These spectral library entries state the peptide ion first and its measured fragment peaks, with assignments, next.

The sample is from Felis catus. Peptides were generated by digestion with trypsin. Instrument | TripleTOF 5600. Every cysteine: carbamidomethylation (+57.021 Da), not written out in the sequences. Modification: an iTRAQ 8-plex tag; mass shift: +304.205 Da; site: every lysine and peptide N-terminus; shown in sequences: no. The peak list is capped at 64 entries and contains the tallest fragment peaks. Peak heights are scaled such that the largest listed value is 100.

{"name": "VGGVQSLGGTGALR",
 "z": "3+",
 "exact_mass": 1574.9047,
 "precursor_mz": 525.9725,
 "Mz": [101.072,132.082,139.087,141.093,143.107,145.101,147.111,149.118,158.092,159.075,159.092,173.128,175.119,198.088,199.072,201.184,216.098,219.193,242.114,271.177,287.137,304.227,305.212,326.150,344.157,375.244,376.242,376.283,404.277,416.258,461.301,489.238,490.332,503.307,504.293,504.313,517.312,518.319,532.282,560.280,574.312,574.328,589.377,589.397,613.337,614.315,617.386,617.414,631.350,632.373,647.308,661.327,744.418,744.446,745.437,776.364,814.466,814.477,814.491,831.428,831.452,831.476,832.440,832.495],
 "h": [6,4,5,4,8,6,5,4,9,5,23,7,25,16,5,6,4,5,4,9,4,5,20,9,5,6,15,10,49,10,23,5,4,6,12,11,6,84,8,6,8,14,9,20,8,5,39,8,100,7,6,9,14,12,16,5,13,5,10,5,21,22,6,9],
 "ion": ["","","","","","","","","y1-NH3","internal-GT","","","y1","internal-QS-H2O","","","internal-QS","","","y2-NH3","","","cleaved tag","","","","","a1","b1","y4","b2","","a3","","","","y5","b3","","","","y6","","a4","y7-H2O","y7-NH3","b4","","y7","","","","","y8","b5","","","b6-H2O","","","","y9","","b6"]}
Chance of being right: 0.99